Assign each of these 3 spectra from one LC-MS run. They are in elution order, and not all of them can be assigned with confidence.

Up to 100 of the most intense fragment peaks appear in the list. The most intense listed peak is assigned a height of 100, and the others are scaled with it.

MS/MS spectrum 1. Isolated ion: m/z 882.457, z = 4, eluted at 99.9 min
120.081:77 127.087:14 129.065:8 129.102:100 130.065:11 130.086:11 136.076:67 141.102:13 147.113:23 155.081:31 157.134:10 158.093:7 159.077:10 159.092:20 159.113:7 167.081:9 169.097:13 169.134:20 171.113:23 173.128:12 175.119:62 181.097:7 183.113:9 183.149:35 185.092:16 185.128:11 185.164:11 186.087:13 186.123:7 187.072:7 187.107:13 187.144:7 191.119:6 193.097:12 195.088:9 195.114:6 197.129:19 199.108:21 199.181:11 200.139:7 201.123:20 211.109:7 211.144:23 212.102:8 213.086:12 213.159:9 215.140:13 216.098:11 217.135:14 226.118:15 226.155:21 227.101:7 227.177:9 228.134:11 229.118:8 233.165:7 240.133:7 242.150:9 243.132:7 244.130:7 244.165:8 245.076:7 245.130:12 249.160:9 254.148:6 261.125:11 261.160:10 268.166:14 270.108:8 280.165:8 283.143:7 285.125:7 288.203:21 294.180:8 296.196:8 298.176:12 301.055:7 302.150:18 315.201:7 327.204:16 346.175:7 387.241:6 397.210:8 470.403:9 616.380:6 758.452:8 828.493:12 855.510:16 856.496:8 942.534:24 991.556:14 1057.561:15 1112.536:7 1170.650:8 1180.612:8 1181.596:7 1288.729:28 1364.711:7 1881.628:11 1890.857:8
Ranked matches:
1. LPGFFANLGHGNVINTSGGGSYGHIDSPAAGAISLR at M+2 (0.70)
2. LPGFFAN(+0.98)LGHGNVINTSGGGSYGHIDSPAAGAISLR at M+1 (0.05)
3. LPGFFANLGHGN(+0.98)VINTSGGGSYGHIDSPAAGAISLR at M+1 (0.05)
4. LPGFFANLGHGNVIN(+0.98)TSGGGSYGHIDSPAAGAISLR at M+1 (0.05)
Either deamidation, or the instrument picked a heavier isotope.
Assignments, taking the likeliest candidate:
F immonium: 120.081
Y immonium: 136.076
y1-NH3: 158.093
y1: 175.119
a2: 183.149
b2: 211.144
internal PAA: 240.133
internal GAI: 242.150
b3: 268.166
y2: 288.203
internal PGF: 302.150
internal NVI: 327.204
y6: 616.380
y8: 758.452
y9: 855.510
y10: 942.534
y11: 1057.561
y12: 1170.650
y14: 1364.711

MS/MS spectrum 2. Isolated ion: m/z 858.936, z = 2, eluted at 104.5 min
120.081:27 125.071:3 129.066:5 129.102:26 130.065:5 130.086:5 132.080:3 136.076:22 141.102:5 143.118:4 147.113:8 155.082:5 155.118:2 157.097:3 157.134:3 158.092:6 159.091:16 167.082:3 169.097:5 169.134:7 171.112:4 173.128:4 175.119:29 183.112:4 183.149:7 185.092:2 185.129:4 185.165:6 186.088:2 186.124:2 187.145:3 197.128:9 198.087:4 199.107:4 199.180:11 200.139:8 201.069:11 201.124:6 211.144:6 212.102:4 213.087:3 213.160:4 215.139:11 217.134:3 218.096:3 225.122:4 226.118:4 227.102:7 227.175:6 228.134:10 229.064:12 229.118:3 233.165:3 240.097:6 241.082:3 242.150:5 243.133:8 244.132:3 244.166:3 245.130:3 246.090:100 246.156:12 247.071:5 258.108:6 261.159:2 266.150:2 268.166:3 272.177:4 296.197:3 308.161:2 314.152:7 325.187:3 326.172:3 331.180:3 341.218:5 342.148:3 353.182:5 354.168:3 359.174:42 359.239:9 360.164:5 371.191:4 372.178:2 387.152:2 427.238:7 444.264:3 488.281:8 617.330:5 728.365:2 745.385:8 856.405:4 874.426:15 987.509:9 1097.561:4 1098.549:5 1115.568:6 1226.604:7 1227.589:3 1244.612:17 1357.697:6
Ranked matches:
1. MNLIEQLEQEEIAR at M+1 (0.99)
Assignments:
internal IA-CO: 157.134
y1-NH3: 158.092
y1: 175.119
internal IA: 185.129
internal LI-CO: 199.180
internal NL-CO: 200.139
internal IE-CO: 215.139
a2: 218.096
internal IE-H2O: 225.122
internal LI: 227.175
internal NL: 228.134
b2-NH3: 229.064
internal EQ-H2O: 240.097
internal QL: 242.150
internal IE: 243.133
b2: 246.090
y2: 246.156
internal EQ: 258.108
a3: 331.180
internal NLI: 341.218
b3-NH3: 342.148
internal IEQ-H2O: 353.182
internal EEI-H2O: 354.168
b3: 359.174
y3: 359.239
internal IEQ: 371.191
internal EEI: 372.178
internal EQE: 387.152
y4: 488.281
y5: 617.330
y6: 745.385
y7: 874.426
y8: 987.509
y9-H2O: 1097.561
y9-NH3: 1098.549
y9: 1115.568
y10-H2O: 1226.604
y10-NH3: 1227.589
y10: 1244.612
y11: 1357.697

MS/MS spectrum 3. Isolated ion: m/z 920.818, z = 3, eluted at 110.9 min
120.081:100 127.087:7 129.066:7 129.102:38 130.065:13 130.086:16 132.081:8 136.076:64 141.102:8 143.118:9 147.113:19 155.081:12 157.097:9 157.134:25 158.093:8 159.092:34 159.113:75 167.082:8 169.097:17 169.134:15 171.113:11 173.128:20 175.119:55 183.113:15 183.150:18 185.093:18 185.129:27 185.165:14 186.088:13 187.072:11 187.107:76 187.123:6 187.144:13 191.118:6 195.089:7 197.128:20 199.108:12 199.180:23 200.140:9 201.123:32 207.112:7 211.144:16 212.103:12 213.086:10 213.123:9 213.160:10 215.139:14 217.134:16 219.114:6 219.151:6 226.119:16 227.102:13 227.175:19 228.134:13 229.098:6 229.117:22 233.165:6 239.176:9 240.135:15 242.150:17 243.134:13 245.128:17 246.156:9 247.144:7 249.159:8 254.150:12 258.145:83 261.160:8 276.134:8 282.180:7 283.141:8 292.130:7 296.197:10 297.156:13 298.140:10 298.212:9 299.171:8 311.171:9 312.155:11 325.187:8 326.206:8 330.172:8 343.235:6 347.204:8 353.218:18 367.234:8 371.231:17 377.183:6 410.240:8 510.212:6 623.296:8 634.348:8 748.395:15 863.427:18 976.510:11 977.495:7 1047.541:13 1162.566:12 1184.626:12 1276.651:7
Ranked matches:
1. SVALLQFTPSHGMLIDAIDNSSLTAR at M+3 (0.90)
Assignments:
F immonium: 120.081
y1-NH3: 158.093
a2: 159.113
b2-H2O: 169.097
y1: 175.119
b2: 187.107
b3-H2O: 240.135
y2: 246.156
b3: 258.145
internal ALL: 298.212
a4: 343.235
y3: 347.204
b4-H2O: 353.218
b4: 371.231
internal QFT: 377.183
internal PSHGM: 510.212
internal PSHGML: 623.296
y6: 634.348
y7: 748.395
y8: 863.427
y9: 976.510
y10: 1047.541
y11: 1162.566

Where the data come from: Long-term metaproteomics, resolved with metagenomes, was combined with ex situ kinetic tests to study the ecophysiology of a nitrous oxide (N2O)-emitting wastewater treatment plant community across seasons. The aim was to find the environmental and operational triggers of nitrification imbalance that lead to N2O emissions. Runs are activated sludge biomass samples collected over time. The sample: organism: wastewater treatment plant microbial community; extract: total protein, tryptic peptides. For digestion, trypsin was used. The fragmentation method was HCD, and the measurements were made on Q Exactive Plus.